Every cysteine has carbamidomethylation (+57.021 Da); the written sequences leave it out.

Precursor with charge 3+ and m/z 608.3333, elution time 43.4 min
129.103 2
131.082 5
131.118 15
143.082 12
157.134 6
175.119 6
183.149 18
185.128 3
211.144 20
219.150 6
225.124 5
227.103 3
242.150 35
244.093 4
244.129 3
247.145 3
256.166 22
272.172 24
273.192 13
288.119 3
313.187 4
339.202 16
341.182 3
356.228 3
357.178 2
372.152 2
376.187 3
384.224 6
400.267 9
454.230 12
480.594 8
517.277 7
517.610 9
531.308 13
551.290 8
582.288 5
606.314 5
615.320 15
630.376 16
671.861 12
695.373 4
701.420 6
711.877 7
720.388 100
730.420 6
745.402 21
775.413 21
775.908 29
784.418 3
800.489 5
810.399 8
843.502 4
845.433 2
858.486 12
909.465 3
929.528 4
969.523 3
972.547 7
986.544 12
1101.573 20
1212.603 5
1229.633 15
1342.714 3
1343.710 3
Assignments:
- y1 +R, 175.12
- y2 +P, 272.17
- y3 +K, 400.27
- y4 +M, 531.31
- y5 +V, 630.38
- y6 +D, 745.40
- y7 +L, 858.49
- y8 +Q, 986.54
- y9 +D, 1101.57
- y9++, 551.29
- y10 +Q, 1229.63
- y10++, 615.32
- y11 +L, 1342.71
- y11++, 671.86
- y12++ +P, 720.39
- y13++ +Q, 784.42
- b2 +AA, 143.08
- b3 +L, 256.17
- b4 +Q, 384.22
- y8-NH3, 969.52
- y10-NH3, 1212.60
- y10-H2O++, 606.31
- y12-NH3++, 711.88
- y13-H2O++, 775.41
- y13-NH3++, 775.91
- a4, 356.23
- int AL-CO, 157.13
- int PL-CO, 183.15
- int AL, 185.13
- int PL, 211.14
- int LQ, 242.15
- int QD, 244.09
- int ALQ, 313.19
- int LQP, 339.20
- int LQD, 357.18
- int QDQ, 372.15
- int PLQD, 454.23
- int PLQDQ, 582.29
- int PLQDQL, 695.37
- y11 isotope, 1343.71
Leading candidate: AALQPLQDQLDVMKPR (0.99)
Modified residues: none
Chemical formula: C79H135N23O24S
Precursor mass error: +0.5 ppm
Matched intensity: 80%
Cleavages seen: 14 of 15
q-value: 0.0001
Protein's organism: Synechocystis sp.
Order not fixed by the main ion series: none

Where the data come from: Sample: Synechocystis sp. PCC 6803 substr. GT-I. The sample: strain: PCC 6803 substrain GT-I; material: cells; medium: BG-11; setting: turbidostat photobioreactor, artificial day-night light regime, 7% CO2. The protein sample was treated with trypsin for digestion. The mass spectrometer used was Q Exactive HF, with HCD as the fragmentation method.